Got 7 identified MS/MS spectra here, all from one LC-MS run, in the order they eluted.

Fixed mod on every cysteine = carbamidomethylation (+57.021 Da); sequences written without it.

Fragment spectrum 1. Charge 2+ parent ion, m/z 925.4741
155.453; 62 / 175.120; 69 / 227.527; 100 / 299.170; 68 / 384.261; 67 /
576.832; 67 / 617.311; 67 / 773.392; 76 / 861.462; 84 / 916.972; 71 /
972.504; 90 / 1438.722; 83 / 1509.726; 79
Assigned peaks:
m/z 175.12: y1 +R
m/z 617.31: y5
m/z 773.39: y7 +GV
m/z 972.50: y9 +AQ
m/z 1438.72: y14
m/z 1509.73: y15 +A
m/z 916.97: precursor-NH3^2
Call: GVIAASAGNHAQGVAYHAR
Probability: 0.90
Bonds covered: 6 of 18; Species: Myxococcus xanthus; Order not fixed by the main ion series: G1-A4, S6-H10, A11-Q12, G13-V14, A15-A18

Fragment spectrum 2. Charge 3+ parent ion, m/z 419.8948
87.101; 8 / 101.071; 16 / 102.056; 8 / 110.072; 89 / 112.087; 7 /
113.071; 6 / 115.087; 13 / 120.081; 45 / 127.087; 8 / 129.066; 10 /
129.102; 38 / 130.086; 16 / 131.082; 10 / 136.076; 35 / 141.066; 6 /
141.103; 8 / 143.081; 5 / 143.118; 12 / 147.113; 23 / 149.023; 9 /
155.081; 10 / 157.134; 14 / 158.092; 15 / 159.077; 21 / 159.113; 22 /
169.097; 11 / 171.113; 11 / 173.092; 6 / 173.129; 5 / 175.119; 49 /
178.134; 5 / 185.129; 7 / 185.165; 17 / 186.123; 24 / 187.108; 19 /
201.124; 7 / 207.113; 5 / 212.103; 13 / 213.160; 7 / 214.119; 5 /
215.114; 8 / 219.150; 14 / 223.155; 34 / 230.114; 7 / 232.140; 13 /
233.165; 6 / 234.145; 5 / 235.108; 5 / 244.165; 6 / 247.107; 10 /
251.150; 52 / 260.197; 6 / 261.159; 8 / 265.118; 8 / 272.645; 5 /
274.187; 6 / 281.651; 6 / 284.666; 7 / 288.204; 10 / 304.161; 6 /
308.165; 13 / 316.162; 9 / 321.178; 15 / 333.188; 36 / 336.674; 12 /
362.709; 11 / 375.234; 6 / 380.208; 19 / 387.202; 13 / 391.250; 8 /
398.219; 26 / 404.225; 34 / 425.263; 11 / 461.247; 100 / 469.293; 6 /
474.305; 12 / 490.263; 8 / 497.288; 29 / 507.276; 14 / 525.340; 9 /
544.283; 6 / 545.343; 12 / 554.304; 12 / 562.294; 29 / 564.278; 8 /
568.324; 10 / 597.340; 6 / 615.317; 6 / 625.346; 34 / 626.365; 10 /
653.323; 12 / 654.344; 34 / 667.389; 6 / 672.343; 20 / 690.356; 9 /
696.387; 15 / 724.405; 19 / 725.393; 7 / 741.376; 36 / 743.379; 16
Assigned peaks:
m/z 175.12: y1 +R
m/z 232.14: y2 +G
m/z 333.19: y3 +T
m/z 404.23: y4 +A
m/z 461.25: y5 +G
m/z 562.29: y6 +T
m/z 281.65: y6^2
m/z 690.36: y8 +GA
m/z 251.15: b2 +HL
m/z 398.22: b3 +F
m/z 497.29: b4 +V
m/z 568.32: b5 +A
m/z 284.67: b5^2
m/z 625.35: b6 +G
m/z 696.39: b7 +A
m/z 158.09: y1-NH3
m/z 215.11: y2-NH3
m/z 316.16: y3-NH3
m/z 387.20: y4-NH3
m/z 544.28: y6-H2O
m/z 272.65: y6-H2O^2
m/z 615.32: y7-H2O
m/z 308.17: y7-H2O^2
m/z 672.34: y8-H2O
m/z 336.67: y8-H2O^2
m/z 743.38: y9-H2O
m/z 380.21: b3-H2O
m/z 223.16: a2
m/z 469.29: a4
m/z 101.07: int. AG-CO
m/z 129.07: int. AG
m/z 131.08: int. TG-CO
m/z 141.07: int. TG-H2O
m/z 143.12: int. VA-CO
m/z 155.08: int. AT-H2O
m/z 159.08: int. TG
m/z 171.11: int. VA
m/z 173.09: int. AT
m/z 212.10: int. GAT-H2O
m/z 230.11: int. GAT
m/z 233.17: int. LF-CO
m/z 261.16: int. LF
m/z 110.07: imm(H)
m/z 112.09: imm(R-NH3)
m/z 120.08: imm(F)
Call: HLFVAGATGATGR
Probability: 0.99
Bonds covered: 11 of 12; Species: Myxococcus xanthus; Order not fixed by the main ion series: H1-L2
Probably co-isolated: VSFSVSSK (2+), giving y1 147.11, b2 187.11, y2 234.15, y3 321.18, y5 507.28, y6 654.34, y7 741.38

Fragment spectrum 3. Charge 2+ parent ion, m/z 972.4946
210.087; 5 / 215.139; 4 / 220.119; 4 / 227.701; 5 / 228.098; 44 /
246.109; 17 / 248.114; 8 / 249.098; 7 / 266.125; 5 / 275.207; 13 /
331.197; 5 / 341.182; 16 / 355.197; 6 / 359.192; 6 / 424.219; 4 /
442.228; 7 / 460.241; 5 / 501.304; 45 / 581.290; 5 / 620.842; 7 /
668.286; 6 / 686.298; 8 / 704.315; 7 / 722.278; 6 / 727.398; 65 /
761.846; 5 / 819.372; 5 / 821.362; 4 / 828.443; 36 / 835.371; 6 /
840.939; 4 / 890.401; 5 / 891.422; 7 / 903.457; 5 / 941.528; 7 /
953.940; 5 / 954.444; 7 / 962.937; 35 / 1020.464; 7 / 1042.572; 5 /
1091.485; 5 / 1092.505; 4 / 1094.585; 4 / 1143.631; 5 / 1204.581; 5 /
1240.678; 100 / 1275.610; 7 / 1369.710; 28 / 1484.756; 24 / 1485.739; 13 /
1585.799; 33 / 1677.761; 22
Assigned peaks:
m/z 275.21: y2 +KK
m/z 501.30: y4 +PE
m/z 727.40: y6 +PE
m/z 828.44: y7 +T
m/z 941.53: y8 +L
m/z 1042.57: y9 +T
m/z 1143.63: y10 +T
m/z 1240.68: y11 +P
m/z 620.84: y11^2
m/z 1369.71: y12 +E
m/z 1484.76: y13 +D
m/z 1585.80: y14 +T
m/z 246.11: b3 +GST
m/z 359.19: b4 +L
m/z 460.24: b5 +T
m/z 704.32: b7 +DE
m/z 840.94: y15-H2O^2
m/z 228.10: b3-H2O
m/z 341.18: b4-H2O
m/z 442.23: b5-H2O
m/z 686.30: b7-H2O
m/z 331.20: a4
m/z 215.14: int. TL
m/z 355.20: int. PEK
m/z 581.29: int. PEPEK
Call: GSTLTDEPTTLTPEPEKK
Probability: 0.99
Bonds covered: 12 of 17; Species: Myxococcus xanthus; Order not fixed by the main ion series: G1-T3, P13-E14, P15-E16

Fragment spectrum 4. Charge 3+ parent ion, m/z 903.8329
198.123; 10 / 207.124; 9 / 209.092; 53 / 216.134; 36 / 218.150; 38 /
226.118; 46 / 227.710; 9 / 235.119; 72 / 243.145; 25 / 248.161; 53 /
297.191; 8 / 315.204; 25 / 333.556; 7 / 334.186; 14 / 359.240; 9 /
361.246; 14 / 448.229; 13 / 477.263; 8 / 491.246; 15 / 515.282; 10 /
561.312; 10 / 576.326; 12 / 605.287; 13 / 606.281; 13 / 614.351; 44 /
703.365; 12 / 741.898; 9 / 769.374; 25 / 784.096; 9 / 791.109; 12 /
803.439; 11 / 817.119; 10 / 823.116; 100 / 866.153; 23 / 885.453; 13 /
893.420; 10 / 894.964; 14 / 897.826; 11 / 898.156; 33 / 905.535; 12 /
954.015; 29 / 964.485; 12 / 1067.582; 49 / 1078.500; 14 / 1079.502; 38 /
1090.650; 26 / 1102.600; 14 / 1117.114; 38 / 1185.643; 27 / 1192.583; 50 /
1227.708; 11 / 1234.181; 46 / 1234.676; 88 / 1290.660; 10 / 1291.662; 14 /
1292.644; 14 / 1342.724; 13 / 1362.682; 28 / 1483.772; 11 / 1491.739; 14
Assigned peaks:
m/z 248.16: y2 +TK
m/z 361.25: y3 +I
m/z 905.54: y9
m/z 1090.65: y11 +GK
m/z 1227.71: y12 +H
m/z 614.35: y12^2
m/z 1342.72: y13 +D
m/z 954.02: y19^2
m/z 1067.58: y21^2 +NI
m/z 1117.11: y22^2 +V
m/z 1185.64: y23^2 +H
m/z 1234.18: y24^2 +P
m/z 823.12: y24^3
m/z 243.15: b2 +NK
m/z 477.26: b4 +PH
m/z 576.33: b5 +V
m/z 803.44: b7 +NI
m/z 741.90: b14^2
m/z 226.12: b2-NH3
m/z 897.83: precursor-H2O^3
m/z 898.16: precursor-NH3^3
m/z 334.19: int. PHV
m/z 448.23: int. PHVN
m/z 561.31: int. PHVNI
m/z 1234.68: y24^2 M+1
Call: NKPHVNIGTIGHVDHGKTSLTAAITK
Probability: 0.90
Bonds covered: 11 of 25; Order not fixed by the main ion series: N1-K2, N6-I7, G8-V13, G16-K17, T18-A23, T25-K26

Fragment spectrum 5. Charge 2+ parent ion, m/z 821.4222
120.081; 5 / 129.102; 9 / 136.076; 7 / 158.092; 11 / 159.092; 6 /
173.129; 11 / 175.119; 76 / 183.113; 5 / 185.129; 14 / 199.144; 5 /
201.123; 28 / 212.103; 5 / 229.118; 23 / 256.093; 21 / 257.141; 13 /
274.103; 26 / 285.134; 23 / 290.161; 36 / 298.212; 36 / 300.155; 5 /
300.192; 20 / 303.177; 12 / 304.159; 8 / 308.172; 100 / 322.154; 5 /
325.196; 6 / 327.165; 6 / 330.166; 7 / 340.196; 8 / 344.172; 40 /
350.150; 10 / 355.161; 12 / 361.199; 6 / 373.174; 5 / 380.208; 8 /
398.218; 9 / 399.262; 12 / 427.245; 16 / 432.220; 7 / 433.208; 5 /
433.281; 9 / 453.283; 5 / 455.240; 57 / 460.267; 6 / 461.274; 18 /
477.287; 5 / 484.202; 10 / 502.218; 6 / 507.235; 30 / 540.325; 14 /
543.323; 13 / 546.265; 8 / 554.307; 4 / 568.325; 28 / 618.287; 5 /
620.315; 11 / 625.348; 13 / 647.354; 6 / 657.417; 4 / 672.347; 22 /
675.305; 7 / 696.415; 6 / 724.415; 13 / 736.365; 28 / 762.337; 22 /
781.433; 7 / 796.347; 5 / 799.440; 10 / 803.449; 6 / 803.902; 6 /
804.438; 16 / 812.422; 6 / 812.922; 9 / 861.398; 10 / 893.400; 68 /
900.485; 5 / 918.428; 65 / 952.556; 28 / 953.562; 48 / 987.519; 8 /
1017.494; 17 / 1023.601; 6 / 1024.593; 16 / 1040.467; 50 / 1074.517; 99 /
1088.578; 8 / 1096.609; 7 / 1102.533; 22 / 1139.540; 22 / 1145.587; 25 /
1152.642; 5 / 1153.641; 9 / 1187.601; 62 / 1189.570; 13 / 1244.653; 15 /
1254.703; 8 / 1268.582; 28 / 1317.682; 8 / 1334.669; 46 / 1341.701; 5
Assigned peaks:
m/z 175.12: y1 +R
m/z 303.18: y3 +GA
m/z 432.22: y4 +E
m/z 618.29: y6 +GE
m/z 675.31: y7 +G
m/z 762.34: y8 +S
m/z 861.40: y9 +V
m/z 918.43: y10 +G
m/z 1017.49: y11 +V
m/z 1074.52: y12 +G
m/z 1187.60: y13 +L
m/z 1334.67: y14 +F
m/z 736.37: y15^2 +H
m/z 308.17: b3 +GIH
m/z 455.24: b4 +F
m/z 568.33: b5 +L
m/z 625.35: b6 +G
m/z 724.42: b7 +V
m/z 781.43: b8 +G
m/z 158.09: y1-NH3
m/z 290.16: b3-H2O
m/z 427.25: a4
m/z 540.33: a5
m/z 696.42: a7
m/z 812.42: precursor-H2O^2
m/z 257.14: int. HF-CO
m/z 285.13: int. HF
m/z 398.22: int. IHF
m/z 120.08: imm(F)
m/z 812.92: precursor-H2O^2 M+1
Call: GIHFLGVGVSGGEEGAR
Probability: 0.99
Bonds covered: 13 of 16; Species: Myxococcus xanthus; Order not fixed by the main ion series: G1-I2, G12-E13, G15-A16

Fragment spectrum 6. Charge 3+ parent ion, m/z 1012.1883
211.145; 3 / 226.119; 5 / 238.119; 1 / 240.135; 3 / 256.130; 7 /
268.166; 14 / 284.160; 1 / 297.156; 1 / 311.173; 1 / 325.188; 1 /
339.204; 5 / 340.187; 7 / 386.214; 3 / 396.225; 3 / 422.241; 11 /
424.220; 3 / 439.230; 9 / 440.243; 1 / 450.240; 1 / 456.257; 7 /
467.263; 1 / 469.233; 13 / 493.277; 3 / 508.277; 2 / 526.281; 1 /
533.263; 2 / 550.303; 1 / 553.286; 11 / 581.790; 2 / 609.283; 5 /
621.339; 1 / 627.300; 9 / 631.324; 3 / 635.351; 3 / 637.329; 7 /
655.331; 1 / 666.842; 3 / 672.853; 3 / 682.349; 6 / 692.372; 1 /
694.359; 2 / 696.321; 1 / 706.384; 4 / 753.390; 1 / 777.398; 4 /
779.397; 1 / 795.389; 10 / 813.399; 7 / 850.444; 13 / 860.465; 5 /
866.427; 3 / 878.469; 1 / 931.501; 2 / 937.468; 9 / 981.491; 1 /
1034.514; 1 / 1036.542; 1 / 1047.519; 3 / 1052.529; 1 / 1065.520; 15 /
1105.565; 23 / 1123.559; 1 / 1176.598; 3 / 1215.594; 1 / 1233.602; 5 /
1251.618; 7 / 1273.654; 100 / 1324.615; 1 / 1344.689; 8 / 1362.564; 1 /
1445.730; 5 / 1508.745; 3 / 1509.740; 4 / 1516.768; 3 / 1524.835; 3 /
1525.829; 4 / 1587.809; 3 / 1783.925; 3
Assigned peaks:
m/z 456.26: y4
m/z 682.35: y6 +PE
m/z 753.39: y7 +A
m/z 850.44: y8 +P
m/z 937.47: y9 +S
m/z 469.23: y9^2
m/z 1105.57: y11 +PA
m/z 553.29: y11^2
m/z 1176.60: y12 +A
m/z 1273.65: y13 +P
m/z 637.33: y13^2
m/z 1344.69: y14 +A
m/z 672.85: y14^2
m/z 1445.73: y15 +T
m/z 1516.77: y16 +A
m/z 1587.81: y17 +A
m/z 1783.93: y19 +PV
m/z 284.16: b3 +SVP
m/z 526.28: b5 +LE
m/z 655.33: b6 +E
m/z 813.40: b8 +GT
m/z 981.49: b10 +PA
m/z 1052.53: b11 +A
m/z 1123.56: b12 +A
m/z 1251.62: b13 +Q
m/z 439.23: y4-NH3
m/z 508.28: b5-H2O
m/z 795.39: b8-H2O
m/z 1034.51: b11-H2O
m/z 1233.60: b13-H2O
m/z 211.15: int. PL
m/z 226.12: int. QP
m/z 238.12: int. GTP-H2O
m/z 240.14: int. PAA
m/z 256.13: int. GTP
m/z 268.17: int. PVA
m/z 297.16: int. AQP
m/z 311.17: int. PAAA
m/z 325.19: int. QPV
m/z 339.20: int. PVAA
m/z 340.19: int. PLE
m/z 396.23: int. AQPV
m/z 424.22: int. PAPAS
m/z 627.30: int. PLEEGT
Call: SVPLEEGTPAAAQPVAATAPAPASPAPEPSPR
Probability: 0.99
Bonds covered: 20 of 31; Species: Myxococcus xanthus; Order not fixed by the main ion series: S1-P3, L4-E5, G7-T8, P9-A10, P14-V15, P22-A23, P27-E28, P29-R32

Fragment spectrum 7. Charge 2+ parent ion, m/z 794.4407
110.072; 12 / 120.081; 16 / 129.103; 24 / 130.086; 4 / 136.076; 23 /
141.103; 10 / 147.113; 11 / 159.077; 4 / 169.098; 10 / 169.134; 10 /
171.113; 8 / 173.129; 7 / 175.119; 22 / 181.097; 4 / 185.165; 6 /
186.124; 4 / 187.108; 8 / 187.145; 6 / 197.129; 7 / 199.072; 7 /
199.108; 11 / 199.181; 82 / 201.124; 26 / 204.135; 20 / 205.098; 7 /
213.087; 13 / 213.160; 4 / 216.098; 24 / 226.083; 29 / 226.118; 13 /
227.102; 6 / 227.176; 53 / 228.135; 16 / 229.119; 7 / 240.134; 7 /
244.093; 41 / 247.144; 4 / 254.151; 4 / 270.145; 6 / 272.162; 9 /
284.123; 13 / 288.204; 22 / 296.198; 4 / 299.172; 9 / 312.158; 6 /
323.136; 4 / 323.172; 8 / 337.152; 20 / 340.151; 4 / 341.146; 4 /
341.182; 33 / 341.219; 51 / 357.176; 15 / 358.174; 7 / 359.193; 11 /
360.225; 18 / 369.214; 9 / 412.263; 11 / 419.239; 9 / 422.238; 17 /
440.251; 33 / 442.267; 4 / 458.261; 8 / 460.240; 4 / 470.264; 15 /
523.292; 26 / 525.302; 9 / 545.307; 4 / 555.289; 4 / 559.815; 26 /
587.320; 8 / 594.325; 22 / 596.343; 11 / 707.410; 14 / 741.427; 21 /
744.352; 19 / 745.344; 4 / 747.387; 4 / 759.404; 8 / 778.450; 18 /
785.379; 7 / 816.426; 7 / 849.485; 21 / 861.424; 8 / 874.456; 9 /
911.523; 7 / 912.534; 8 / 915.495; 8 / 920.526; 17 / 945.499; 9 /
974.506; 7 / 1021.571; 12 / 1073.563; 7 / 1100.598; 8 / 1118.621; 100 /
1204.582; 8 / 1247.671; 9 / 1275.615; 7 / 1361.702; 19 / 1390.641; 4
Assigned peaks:
m/z 147.11: y1 +K
m/z 204.14: y2 +G
m/z 360.23: y4 +GV
m/z 523.29: y5 +Y
m/z 594.33: y6 +A
m/z 707.41: y7 +L
m/z 778.45: y8 +A
m/z 849.49: y9 +A
m/z 920.53: y10 +A
m/z 1021.57: y11 +T
m/z 1118.62: y12 +P
m/z 559.82: y12^2
m/z 1247.67: y13 +E
m/z 1361.70: y14 +N
m/z 227.18: b2 +II
m/z 341.22: b3 +N
m/z 470.26: b4 +E
m/z 129.10: y1-H2O
m/z 130.09: y1-NH3
m/z 186.12: y2-H2O
m/z 187.11: y2-NH3
m/z 199.18: a2
m/z 442.27: a4
m/z 171.11: int. PT-CO
m/z 181.10: int. PT-H2O
m/z 199.11: int. PT
m/z 216.10: int. NE-CO
m/z 226.08: int. NE-H2O
m/z 227.10: int. EP
m/z 228.14: int. IN
m/z 244.09: int. NE
m/z 270.15: int. PTA
m/z 323.14: int. NEP-H2O
m/z 341.15: int. NEP
m/z 341.18: int. PTAA
m/z 357.18: int. INE
m/z 525.30: int. PTAAAL
m/z 136.08: imm(Y)
Call: IINEPTAAALAYGVGK
Probability: 0.99
Bonds covered: 13 of 15; Order not fixed by the main ion series: G13-V14
Probably co-isolated: VPDANDLNAMGEALR (2+), giving y1 175.12, b2 197.13, y2 288.20, b3 312.16, y5 545.31, y7 747.39, y8 861.42, y9 974.51

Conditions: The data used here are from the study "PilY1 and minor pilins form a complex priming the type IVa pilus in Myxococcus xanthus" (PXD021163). The biological material was derived from Myxococcus xanthus DK 1622. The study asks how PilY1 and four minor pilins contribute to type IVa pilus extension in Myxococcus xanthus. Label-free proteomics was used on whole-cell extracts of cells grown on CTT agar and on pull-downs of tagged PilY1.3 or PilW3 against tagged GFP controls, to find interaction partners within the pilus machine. Experimental condition: strain: DK1622 derivative. Digestion: trypsin. Run on Q Exactive.